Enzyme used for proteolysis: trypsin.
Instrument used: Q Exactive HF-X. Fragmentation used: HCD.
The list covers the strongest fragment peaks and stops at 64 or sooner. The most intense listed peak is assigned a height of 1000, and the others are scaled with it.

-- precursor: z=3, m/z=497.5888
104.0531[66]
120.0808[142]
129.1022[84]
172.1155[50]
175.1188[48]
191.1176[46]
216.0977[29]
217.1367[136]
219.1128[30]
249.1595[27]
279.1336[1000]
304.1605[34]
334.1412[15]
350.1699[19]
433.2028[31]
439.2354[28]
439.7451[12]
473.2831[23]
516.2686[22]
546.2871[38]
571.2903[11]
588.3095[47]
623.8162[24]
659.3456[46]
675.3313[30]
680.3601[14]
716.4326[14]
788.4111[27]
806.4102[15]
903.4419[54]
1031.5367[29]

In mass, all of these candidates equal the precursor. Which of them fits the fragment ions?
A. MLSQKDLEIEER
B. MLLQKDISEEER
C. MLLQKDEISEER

A, MLSQKDLEIEER. How many b and y ions match? 12 for A, 5 for B and 5 for C.

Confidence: firm
Identified fragments: 175.1188 is y1, 304.1605 is y2, 433.2028 is y3, 546.2871 is y4, 675.3313 is y5, 788.4111 is y6, 903.4419 is y7, 1031.5367 is y8, 516.2686 is y8++, 623.8162 is y10++, 680.3601 is y11++, 588.3095 is b5, 571.2903 is b5-NH3, 217.1367 is a2, 104.0531 is M immonium
Likely also present: DAFADAVQR, 2+, precursor 496.74. Ions: 334.1412 is b3, 473.2831 is y4, 659.3456 is y6, 806.4102 is y7